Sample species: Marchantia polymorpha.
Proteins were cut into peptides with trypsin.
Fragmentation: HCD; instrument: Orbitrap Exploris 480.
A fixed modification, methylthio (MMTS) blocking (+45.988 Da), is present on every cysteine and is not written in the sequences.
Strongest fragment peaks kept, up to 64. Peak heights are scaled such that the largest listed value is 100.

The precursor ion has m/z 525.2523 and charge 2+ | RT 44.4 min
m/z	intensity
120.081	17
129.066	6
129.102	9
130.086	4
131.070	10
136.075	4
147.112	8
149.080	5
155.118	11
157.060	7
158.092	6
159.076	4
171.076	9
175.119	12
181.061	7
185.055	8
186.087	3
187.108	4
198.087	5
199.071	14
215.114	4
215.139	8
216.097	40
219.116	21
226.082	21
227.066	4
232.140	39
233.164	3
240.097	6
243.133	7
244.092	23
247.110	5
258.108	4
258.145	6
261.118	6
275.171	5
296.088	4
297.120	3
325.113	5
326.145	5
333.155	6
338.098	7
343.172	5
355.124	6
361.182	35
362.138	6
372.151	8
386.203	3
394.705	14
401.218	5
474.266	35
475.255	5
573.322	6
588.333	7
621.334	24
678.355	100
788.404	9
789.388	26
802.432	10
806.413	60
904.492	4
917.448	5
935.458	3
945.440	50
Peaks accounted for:
175.119  y1
232.140  y2
361.182  y3
474.266  y4
621.334  y5
678.355  y6
806.413  y7
935.458  y8
244.092  b2
372.151  b3
158.092  y1-NH3
215.114  y2-NH3
343.172  y3-H2O
788.404  y7-H2O
789.388  y7-NH3
394.705  y7-H2O++
917.448  y8-H2O
226.082  b2-H2O
227.066  b2-NH3
355.124  b3-NH3
216.097  a2
186.087  internal QG
215.139  internal IE-CO
240.097  internal EQ-H2O
243.133  internal IE
258.108  internal EQ
333.155  internal QGF
120.081  immonium F
Putative peptide: NEQGFIEGR
Confidence: 0.99
Alternative assignments: n/a
Mods: none; Molecular formula: C44H68N14O16; Precursor mass error: -3.5 ppm; Explained intensity: 65%; Backbone bonds with an ion: 8 of 8; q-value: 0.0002; Precursor neutral mass: 1048.490 Da